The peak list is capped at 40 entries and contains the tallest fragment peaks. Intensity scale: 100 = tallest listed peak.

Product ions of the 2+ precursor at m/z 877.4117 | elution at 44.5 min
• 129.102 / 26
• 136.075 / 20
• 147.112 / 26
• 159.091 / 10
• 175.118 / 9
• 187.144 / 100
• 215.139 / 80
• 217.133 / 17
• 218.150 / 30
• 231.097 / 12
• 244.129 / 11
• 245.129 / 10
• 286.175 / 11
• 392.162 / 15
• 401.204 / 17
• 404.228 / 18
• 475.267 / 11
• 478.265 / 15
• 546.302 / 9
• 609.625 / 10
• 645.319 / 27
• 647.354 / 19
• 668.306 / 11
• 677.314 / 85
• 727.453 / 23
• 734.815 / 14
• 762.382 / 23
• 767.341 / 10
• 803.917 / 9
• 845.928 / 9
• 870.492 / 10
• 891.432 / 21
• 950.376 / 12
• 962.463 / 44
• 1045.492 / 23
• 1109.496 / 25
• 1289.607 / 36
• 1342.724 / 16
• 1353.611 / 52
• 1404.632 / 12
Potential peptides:
1. TLADPFM[+15.9949]AEDTAAWAK | secure, 99%
Mods: oxidation on M7 | Molecular formula: C78H116N18O26S | Calculated monoisotopic mass: 1752.8029 Da | Precursor mass error: +3.4 ppm | Intensity explained: 78% | Bonds covered: 13 of 15 | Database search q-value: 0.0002 | Protein's organism: Anaerostipes caccae | Precursor neutral mass: 1752.809 Da | Order not shown by the fragments: T1-L2, P5-F6
Ion assignments: a2+ (187.144) | y12++ (677.314) | b2+ (215.139) | y12+ (1353.611) | y9+ (962.463) | y2+ (218.150) | b6+ (645.319) | y1-H2O+ (129.102) | y1+ (147.112) | y10+ (1109.496) | y10-CH4SO+ (1045.492) | y7+ (762.382) | y8+ (891.432) | y6+ (647.354) | y3+ (404.228) | b4+ (401.204) | int PF-CO (217.133) | int PFM[+15.9949] (392.162) | y13++ (734.815) | b3+ (286.175) | y12-H2O++ (668.306) | y4+ (475.267) | int TAA (244.129) | int PF (245.129) | imm. W (159.091) | y5+ (546.302)

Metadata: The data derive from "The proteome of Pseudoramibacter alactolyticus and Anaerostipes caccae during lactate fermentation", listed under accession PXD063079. The study covers Anaerostipes caccae and Pseudoramibacter alactolyticus. Recorded for this sample: material: cells; time: mid-exponential phase. The peptides result from digestion with trypsin. The instrument in this experiment was Q Exactive; ions were fragmented by HCD.